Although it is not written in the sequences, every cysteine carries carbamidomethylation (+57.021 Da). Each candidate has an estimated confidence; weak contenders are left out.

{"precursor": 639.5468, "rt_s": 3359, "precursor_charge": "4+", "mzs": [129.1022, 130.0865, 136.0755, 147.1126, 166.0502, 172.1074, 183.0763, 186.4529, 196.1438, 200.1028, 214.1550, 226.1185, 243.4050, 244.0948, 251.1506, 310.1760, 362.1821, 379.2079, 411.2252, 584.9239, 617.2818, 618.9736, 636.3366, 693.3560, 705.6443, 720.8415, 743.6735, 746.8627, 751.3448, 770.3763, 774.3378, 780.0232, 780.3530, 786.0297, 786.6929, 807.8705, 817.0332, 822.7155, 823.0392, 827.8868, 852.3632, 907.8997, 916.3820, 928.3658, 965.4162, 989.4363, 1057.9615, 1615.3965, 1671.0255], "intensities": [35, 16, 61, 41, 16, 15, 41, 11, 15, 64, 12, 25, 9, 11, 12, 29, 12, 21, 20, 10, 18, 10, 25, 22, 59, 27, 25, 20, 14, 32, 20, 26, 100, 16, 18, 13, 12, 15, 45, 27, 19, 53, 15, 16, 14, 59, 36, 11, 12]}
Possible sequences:
1) AQQLHYCDVCRISCAGPQTYK, probability 0.99
Formula: C107H167N33O34S3 | Calculated mass: 2554.1515 Da | Precursor mass error: +2.6 ppm | Backbone bonds with an ion: 12 of 20 | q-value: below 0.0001 | Source protein: Zinc finger RNA-binding protein isoform X1 (LOC113503285, A0A7E5WJM6) | Location: 241-261 | Neutral mass: 2554.158 Da | Order not fixed by the main ion series: A1-Q2, Q3-L4, C10-A15, P17-Q18
Annotated peaks:
| m/z | ion |
|---|---|
| 200.1028 | b2 |
| 136.0755 | imm. Y |
| 705.6443 | y17^3 |
| 989.4363 | y16^2 |
| 907.8997 | y15^2 |
| 147.1126 | y1 |
| 183.0763 | b2-NH3 |
| 1057.9615 | y17^2 |
| 129.1022 | y1-H2O |
| 770.3763 | y13^2 |
| 310.1760 | y2 |
| 720.8415 | y12^2 |
| 827.8868 | y14^2 |
| 226.1185 | internal-PQ |
| 636.3366 | y5 |
| 693.3560 | y6 |
| 379.2079 | internal-QLH |
| 411.2252 | y3 |
| 130.0865 | y1-NH3 |
| 786.0297 | y19^3 |
| 172.1074 | a2 |
| 807.8705 | b13-NH3^2 |
| 251.1506 | internal-LH |
| 362.1821 | b6-H2O^2 |

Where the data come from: Derived from Trichoplusia ni. Conditions of this sample: strain: High Five cells; material: purified recombinant human UBR4/KCMF1/CALM1 complex with copurified insect proteins; extract: HisTrap affinity and size-exclusion purification. Digestion enzyme: trypsin. The peptide ions were fragmented by HCD; the mass spectrometer was Orbitrap Exploris 480.